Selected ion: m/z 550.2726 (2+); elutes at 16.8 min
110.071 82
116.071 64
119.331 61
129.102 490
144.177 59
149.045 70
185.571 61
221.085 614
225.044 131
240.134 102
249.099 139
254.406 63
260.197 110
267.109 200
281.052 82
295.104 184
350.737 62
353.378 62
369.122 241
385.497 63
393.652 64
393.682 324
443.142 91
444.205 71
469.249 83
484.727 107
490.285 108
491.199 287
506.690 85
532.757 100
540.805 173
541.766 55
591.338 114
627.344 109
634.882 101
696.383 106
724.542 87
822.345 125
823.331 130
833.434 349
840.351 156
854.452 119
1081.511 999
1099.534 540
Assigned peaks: y2 +KL at 260.197 | y4 +TE at 490.285 | y5 +T at 591.338 | y7 +NQ at 833.434 | b2 +EH at 267.109 | b7 at 840.351 | b8++ +K at 484.727 | b2-H2O at 249.099 | b4-H2O at 491.199 | b7-H2O at 822.345 | b7-NH3 at 823.331 | precursor-NH3++ at 541.766 | precursor at 1099.534 | Imm-H at 110.071
Best hit: EHNQTTEKL (confident, 99%)
PTMs: none | Molecular formula: C45H74N14O18 | Theoretical neutral mass: 1098.5306 Da | Matched intensity: 34% | Bonds covered: 5 of 8 | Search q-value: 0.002 | Protein: Zinc finger protein Rlf (RLF, Q13129) | Residues: 1000-1008 | Species: Homo sapiens

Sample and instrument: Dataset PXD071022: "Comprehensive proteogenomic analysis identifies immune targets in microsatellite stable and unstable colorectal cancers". The sample analysed here came from Homo sapiens. A protease was not used on the sample before the peptides were measured. Measured on Orbitrap Ascend.